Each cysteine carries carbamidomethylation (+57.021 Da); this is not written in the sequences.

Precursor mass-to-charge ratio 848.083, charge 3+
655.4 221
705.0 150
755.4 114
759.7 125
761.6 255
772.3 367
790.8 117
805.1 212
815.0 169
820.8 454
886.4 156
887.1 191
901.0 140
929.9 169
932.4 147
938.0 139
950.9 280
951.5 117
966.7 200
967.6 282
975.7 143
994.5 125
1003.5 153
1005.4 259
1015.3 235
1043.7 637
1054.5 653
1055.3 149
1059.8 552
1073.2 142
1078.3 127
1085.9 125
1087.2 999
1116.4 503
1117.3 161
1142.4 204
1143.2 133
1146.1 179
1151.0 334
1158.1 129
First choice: QLQSGQEYVFFVLAVM[Oxidation]DHAESK (0.99)
Formula: C114H172N28O36S | Theoretical neutral mass: 2541.2210 Da | Matched intensity: 39% | Precursor neutral mass: 2541.227 Da | Residues whose order the peaks leave open: Q1-L2, G5-Q6, F10-V12, V15-K22
Labelled peaks:
- 705.0: b12-H2O(2+)
- 755.4: y13(2+)
- 805.1: y14(2+)
- 886.4: y15(2+)
- 932.4: y8
- 950.9: y16(2+)
- 1003.5: y9
- 1043.7: y18(2+)
- 1087.2: y19(2+)
- 1116.4: y10
- 1117.3: y10 iso1
- 1151.0: y20(2+)

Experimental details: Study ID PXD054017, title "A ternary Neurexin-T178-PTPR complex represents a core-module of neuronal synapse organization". Organisms in this study: Mus musculus and Rattus norvegicus. Conditions of this sample: material: brain membrane fraction; treatment: affinity purification with anti-NRX1-3; method: Orbitrap Elite, CID top10. Proteins were digested with trypsin. Frag. method: CID. Fragment m/z values are accurate only to about 0.5.